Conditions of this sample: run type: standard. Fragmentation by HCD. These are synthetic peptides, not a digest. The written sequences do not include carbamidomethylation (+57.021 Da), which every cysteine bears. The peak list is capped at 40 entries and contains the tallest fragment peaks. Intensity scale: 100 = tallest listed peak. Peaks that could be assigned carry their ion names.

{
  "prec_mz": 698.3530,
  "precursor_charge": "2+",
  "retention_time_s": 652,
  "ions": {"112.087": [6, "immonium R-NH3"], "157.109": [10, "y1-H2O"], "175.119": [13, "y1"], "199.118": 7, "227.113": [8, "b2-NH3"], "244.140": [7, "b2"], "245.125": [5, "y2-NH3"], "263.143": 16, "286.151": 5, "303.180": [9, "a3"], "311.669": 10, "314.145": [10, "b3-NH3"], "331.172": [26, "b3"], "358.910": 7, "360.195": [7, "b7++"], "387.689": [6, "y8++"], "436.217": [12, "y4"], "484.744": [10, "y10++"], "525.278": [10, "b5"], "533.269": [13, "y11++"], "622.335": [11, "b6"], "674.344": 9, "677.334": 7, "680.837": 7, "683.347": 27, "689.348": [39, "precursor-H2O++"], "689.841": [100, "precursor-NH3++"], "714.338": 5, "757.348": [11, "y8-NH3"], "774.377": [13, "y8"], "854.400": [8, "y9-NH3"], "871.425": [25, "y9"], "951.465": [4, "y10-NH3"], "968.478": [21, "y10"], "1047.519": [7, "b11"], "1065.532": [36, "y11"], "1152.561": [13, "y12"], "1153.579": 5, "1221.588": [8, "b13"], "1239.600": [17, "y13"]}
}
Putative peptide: RSSPPPPPSGSSSR, 99%
Modifications: none; Formula: C57H94N20O21; Monoisotopic mass: 1394.6902 Da; Precursor mass error: +0.9 ppm; Matched intensity: 81%; Cleavages seen: 10 of 13; Neutral mass: 1394.691 Da